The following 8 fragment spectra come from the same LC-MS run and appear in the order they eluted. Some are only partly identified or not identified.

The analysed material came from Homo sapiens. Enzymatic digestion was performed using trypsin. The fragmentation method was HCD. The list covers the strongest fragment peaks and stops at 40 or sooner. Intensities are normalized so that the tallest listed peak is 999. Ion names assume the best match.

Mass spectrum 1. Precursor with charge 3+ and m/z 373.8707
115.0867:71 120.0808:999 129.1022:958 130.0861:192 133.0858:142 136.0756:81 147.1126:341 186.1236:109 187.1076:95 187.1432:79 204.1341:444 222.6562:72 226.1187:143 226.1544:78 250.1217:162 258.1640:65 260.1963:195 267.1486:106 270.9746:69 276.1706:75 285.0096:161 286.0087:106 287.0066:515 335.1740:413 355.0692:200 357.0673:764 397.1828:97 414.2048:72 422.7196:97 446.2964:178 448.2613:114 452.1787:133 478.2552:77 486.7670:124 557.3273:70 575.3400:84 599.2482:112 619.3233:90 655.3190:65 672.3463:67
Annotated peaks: 147.1126 [y1], 204.1341 [y2], 335.1740 [y3], 448.2613 [y4], 619.3233 [y6], 422.7196 [y8++], 486.7670 [y9++], 276.1706 [b2], 672.3463 [b6], 129.1022 [y1-H2O], 130.0861 [y1-NH3], 186.1236 [y2-H2O], 187.1076 [y2-NH3], 414.2048 [y8-NH3++], 478.2552 [y9-NH3++], 655.3190 [b6-NH3], 226.1187 [int(PQ)], 226.1544 [int(KP)], 397.1828 [int(PQGN)], 120.0808 [immonium F]
Call: FKPQGNIMGK
P(correct): 0.99
Precursor error: -0.3 ppm | Share of listed intensity explained: 58% | Backbone bonds with an ion: 7 of 9 | Neutral mass: 1118.590 Da

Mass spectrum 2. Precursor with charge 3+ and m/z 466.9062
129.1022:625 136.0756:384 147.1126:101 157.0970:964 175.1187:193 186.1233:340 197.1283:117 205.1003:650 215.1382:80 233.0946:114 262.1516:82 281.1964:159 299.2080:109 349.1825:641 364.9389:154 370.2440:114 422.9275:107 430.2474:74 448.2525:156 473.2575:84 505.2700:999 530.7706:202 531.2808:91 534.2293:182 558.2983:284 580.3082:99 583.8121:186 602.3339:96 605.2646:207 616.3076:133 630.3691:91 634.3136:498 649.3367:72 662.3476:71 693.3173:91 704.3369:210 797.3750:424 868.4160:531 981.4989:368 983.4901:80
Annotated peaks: 175.1187 [y1], 262.1516 [y2], 349.1825 [y3], 448.2525 [y4], 505.2700 [y5], 634.3136 [y6], 797.3750 [y7], 868.4160 [y8], 981.4989 [y9], 583.8121 [y11++], 649.3367 [y12++], 233.0946 [b2], 602.3339 [b6], 430.2474 [y4-H2O], 616.3076 [y6-H2O], 205.1003 [a2], 129.1022 [int(GV-CO)], 157.0970 [int(GV)], 186.1233 [int(GK)], 299.2080 [int(GKL)], 370.2440 [int(GKLA)], 136.0756 [immonium Y]
Call: TMGKLAYEGVSSR
P(correct): 0.99
Precursor error: -0.4 ppm | Share of listed intensity explained: 76% | Backbone bonds with an ion: 11 of 12 | Neutral mass: 1397.697 Da

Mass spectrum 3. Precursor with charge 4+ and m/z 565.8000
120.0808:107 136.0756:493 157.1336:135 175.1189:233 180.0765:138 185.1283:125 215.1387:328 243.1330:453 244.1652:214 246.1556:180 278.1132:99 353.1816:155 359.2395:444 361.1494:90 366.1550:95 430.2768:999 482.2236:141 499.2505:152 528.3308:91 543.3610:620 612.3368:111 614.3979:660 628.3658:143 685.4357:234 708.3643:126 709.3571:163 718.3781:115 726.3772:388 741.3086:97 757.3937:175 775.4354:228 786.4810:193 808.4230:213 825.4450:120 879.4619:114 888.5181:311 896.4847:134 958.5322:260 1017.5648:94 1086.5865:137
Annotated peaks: 175.1189 [y1], 246.1556 [y2], 359.2395 [y3], 430.2768 [y4], 543.3610 [y5], 614.3979 [y6], 685.4357 [y7], 786.4810 [y8], 958.5322 [y10], 1086.5865 [y12], 499.2505 [b4], 612.3368 [b5], 726.3772 [b6], 825.4450 [b7], 896.4847 [b8], 353.1816 [b3-NH3], 482.2236 [b4-NH3], 708.3643 [b6-H2O], 709.3571 [b6-NH3], 808.4230 [b7-NH3], 879.4619 [b8-NH3], 157.1336 [int(AL-CO)], 185.1283 [int(AL)], 215.1387 [int(EL-CO)], 243.1330 [int(EL)], 278.1132 [int(YN)], 136.0756 [immonium Y]
Call: QLQELNVAYNGAGDTAALALAR selected as M+1
P(correct): 0.85
Share of listed intensity explained: 80% | Backbone bonds with an ion: 15 of 21 | Neutral mass: 2259.171 Da (M+1 peak)

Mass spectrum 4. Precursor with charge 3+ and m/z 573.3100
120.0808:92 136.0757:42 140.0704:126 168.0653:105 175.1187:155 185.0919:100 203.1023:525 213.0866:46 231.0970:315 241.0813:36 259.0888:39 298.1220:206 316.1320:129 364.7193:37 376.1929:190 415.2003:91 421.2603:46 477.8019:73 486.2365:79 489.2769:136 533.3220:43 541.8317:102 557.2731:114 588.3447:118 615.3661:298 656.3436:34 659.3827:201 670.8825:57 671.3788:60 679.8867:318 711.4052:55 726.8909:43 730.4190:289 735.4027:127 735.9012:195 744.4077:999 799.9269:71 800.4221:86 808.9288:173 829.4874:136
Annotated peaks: 175.1187 [y1], 364.7193 [y5++], 421.2603 [y6++], 477.8019 [y7++], 541.8317 [y8++], 615.3661 [y9++], 679.8867 [y10++], 744.4077 [y11++], 808.9288 [y12++], 231.0970 [b2], 711.4052 [y5-NH3], 533.3220 [y8-NH3++], 670.8825 [y10-H2O++], 671.3788 [y10-NH3++], 735.4027 [y11-H2O++], 735.9012 [y11-NH3++], 799.9269 [y12-H2O++], 800.4221 [y12-NH3++], 213.0866 [b2-H2O], 203.1023 [a2], 120.0808 [immonium F]
Call: TEEEFQLLHIFRR
P(correct): 0.90
Precursor error: +7.8 ppm | Share of listed intensity explained: 64% | Backbone bonds with an ion: 9 of 12 | Neutral mass: 1716.908 Da

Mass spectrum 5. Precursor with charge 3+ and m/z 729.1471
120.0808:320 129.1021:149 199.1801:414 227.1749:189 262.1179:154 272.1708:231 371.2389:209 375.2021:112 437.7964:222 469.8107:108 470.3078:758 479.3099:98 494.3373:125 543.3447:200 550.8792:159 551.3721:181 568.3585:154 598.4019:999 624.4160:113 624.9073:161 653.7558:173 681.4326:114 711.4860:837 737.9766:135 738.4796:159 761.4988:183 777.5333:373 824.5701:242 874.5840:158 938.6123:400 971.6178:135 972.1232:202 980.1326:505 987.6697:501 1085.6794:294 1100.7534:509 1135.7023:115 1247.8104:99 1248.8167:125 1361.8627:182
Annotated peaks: 272.1708 [y2], 371.2389 [y3], 470.3078 [y4], 598.4019 [y5], 711.4860 [y6], 824.5701 [y7], 938.6123 [y8], 469.8107 [y8++], 1085.6794 [y9], 543.3447 [y9++], 761.4988 [y13++], 980.1326 [y17++], 653.7558 [y17+++], 227.1749 [b2], 777.5333 [b7], 874.5840 [b8], 437.7964 [b8++], 987.6697 [b9], 494.3373 [b9++], 1100.7534 [b10], 550.8792 [b10++], 1247.8104 [b11], 624.4160 [b11++], 1361.8627 [b12], 681.4326 [b12++], 737.9766 [b13++], 971.6178 [y17-NH3++], 199.1801 [a2], 262.1179 [int(FN)], 375.2021 [int(LFN)], 120.0808 [immonium F], 738.4796 [b13++ 13C], 972.1232 [y17-NH3++ 13C], 1248.8167 [b11 13C]
Call: LLPLRALPLLFNLIKVVPR
P(correct): 0.99
Precursor error: -2.0 ppm | Share of listed intensity explained: 92% | Backbone bonds with an ion: 13 of 18 | Neutral mass: 2184.419 Da

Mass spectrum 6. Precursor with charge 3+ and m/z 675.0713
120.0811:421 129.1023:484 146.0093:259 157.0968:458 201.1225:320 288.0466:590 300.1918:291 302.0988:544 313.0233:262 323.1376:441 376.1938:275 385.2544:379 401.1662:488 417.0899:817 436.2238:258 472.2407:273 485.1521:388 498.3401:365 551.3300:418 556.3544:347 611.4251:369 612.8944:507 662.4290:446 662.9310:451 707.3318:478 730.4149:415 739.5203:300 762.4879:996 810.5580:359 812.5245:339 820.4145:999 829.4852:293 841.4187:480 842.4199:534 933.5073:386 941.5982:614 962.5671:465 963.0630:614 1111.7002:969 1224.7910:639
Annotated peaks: 385.2544 [y3], 498.3401 [y4], 611.4251 [y5], 739.5203 [y6], 810.5580 [y7], 941.5982 [y8], 1111.7002 [y10], 556.3544 [y10++], 1224.7910 [y11], 612.8944 [y11++], 662.4290 [y12++], 762.4879 [y14++], 962.5671 [y18++], 157.0968 [b2], 401.1662 [b4], 129.1023 [a2], 201.1225 [int(SL)], 300.1918 [int(VSL)], 302.0988 [int(GED)], 662.9310 [y12++ 13C], 963.0630 [y18++ 13C]
Call: VGEDVSLVLGIMAKLLPLR
P(correct): 0.99
Precursor error: +0.5 ppm | Share of listed intensity explained: 56% | Backbone bonds with an ion: 13 of 18 | Neutral mass: 2022.192 Da

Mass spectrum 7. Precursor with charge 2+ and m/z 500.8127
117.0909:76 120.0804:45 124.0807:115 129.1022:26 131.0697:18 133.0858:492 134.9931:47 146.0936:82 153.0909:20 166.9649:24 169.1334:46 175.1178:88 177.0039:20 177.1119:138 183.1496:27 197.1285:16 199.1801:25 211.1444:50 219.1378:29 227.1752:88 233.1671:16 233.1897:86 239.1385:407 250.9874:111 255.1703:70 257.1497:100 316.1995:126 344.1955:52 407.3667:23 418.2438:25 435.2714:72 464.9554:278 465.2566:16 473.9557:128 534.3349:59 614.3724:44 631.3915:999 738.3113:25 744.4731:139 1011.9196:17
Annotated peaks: 175.1178 [y1], 435.2714 [y3], 534.3349 [y4], 631.3915 [y5], 316.1995 [y5++], 744.4731 [y6], 257.1497 [b2], 418.2438 [y3-NH3], 614.3724 [y5-NH3], 239.1385 [b2-H2O], 169.1334 [int(PV-CO)], 183.1496 [int(LP-CO)], 197.1285 [int(PV)], 199.1801 [int(LL-CO)], 211.1444 [int(LP)], 227.1752 [int(LL)], 344.1955 [int(PVF)], 120.0804 [immonium F]
Call: (ac)-TLLPVFLR
P(correct): 0.99
Precursor error: -0.9 ppm | Share of listed intensity explained: 56% | Backbone bonds with an ion: 5 of 7 | Neutral mass: 999.611 Da

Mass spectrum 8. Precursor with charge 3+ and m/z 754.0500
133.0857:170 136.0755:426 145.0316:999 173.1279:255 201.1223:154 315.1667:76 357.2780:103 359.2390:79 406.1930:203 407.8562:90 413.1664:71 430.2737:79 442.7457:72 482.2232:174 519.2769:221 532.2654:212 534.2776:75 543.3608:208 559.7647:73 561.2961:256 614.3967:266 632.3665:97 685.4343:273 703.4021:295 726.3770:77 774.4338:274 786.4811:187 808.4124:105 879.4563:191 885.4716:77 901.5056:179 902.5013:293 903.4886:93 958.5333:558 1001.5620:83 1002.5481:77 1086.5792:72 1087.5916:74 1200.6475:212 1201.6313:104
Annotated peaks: 359.2390 [y3], 430.2737 [y4], 543.3608 [y5], 614.3967 [y6], 685.4343 [y7], 786.4811 [y8], 901.5056 [y9], 958.5333 [y10], 1086.5792 [y12], 726.3770 [b6], 442.7457 [y9-NH3++], 482.2232 [b4-NH3], 808.4124 [b7-NH3], 879.4563 [b8-NH3], 136.0755 [immonium Y], 1087.5916 [y12 13C]
Call: QLQELNVAYN(deam)GAGDTAALALAR
P(correct): 0.80
Other possibilities: QLQELNVAYNGAGDTAALALAR selected as M+1, probability 0.10
Neutral mass: 2259.128 Da